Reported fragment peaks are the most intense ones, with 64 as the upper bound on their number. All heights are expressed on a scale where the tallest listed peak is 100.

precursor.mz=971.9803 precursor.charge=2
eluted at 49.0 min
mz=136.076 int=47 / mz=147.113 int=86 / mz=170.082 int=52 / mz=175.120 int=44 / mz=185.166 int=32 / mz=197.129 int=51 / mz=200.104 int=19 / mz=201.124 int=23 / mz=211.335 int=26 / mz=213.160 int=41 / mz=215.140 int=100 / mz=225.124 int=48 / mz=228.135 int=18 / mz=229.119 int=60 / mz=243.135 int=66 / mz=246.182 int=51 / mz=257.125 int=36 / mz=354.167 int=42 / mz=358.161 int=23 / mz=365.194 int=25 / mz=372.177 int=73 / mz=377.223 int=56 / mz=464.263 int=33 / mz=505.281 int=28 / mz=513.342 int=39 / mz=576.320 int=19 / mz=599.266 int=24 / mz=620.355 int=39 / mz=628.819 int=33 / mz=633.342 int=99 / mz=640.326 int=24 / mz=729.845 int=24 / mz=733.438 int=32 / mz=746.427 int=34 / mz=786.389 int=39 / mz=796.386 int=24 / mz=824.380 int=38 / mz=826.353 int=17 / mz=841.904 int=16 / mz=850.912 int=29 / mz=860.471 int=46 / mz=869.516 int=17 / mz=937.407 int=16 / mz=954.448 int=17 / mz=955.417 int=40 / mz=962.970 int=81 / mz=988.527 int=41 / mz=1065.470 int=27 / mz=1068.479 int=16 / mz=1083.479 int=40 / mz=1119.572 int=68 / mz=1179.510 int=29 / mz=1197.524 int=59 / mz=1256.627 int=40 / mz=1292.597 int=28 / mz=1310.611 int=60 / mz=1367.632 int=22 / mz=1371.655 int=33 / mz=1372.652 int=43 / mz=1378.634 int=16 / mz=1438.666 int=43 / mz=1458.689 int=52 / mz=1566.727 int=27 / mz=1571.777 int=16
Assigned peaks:
y(1) 147.113
AQ internal 200.104
LS internal 201.124
a(2) 215.140
b(2)-18 225.124
NI internal 228.135
b(2) 243.135
y(2) 246.182
GAQ internal 257.125
b(3)-18 354.167
b(3) 372.177
y(3) 377.223
y(4) 505.281
y(5) 576.320
b(10)^2 599.266
y(11)^2 628.819
y(6) 633.342
y(13)^2 729.845
y(7) 746.427
y(14)^2 786.389
a(7) 796.386
b(7) 824.380
y(15)-18^2 841.904
y(15)^2 850.912
y(8) 860.471
b(8)-18 937.407
b(8) 955.417
p-18^2 962.970
y(9) 988.527
b(9)-18 1065.470
b(9) 1083.479
y(10) 1119.572
b(10)-18 1179.510
b(10) 1197.524
y(11) 1256.627
b(11)-18 1292.597
b(11) 1310.611
b(12) 1367.632
y(12) 1371.655
y(12) 13C 1372.652
b(13) 1438.666
y(13) 1458.689
b(14) 1566.727
y(14) 1571.777
Suggested sequence: EIELSDHMQNIGAQMVK
Probability: 99%
Modified residues: none
Formula: C81H135N23O28S2
Calculated mass: 1941.9288 Da
Matched intensity: 74%
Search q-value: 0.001
Precursor neutral mass: 1941.946 Da

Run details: Protease for the digest: trypsin. Precursors were fragmented using HCD; instrument: Q Exactive HF.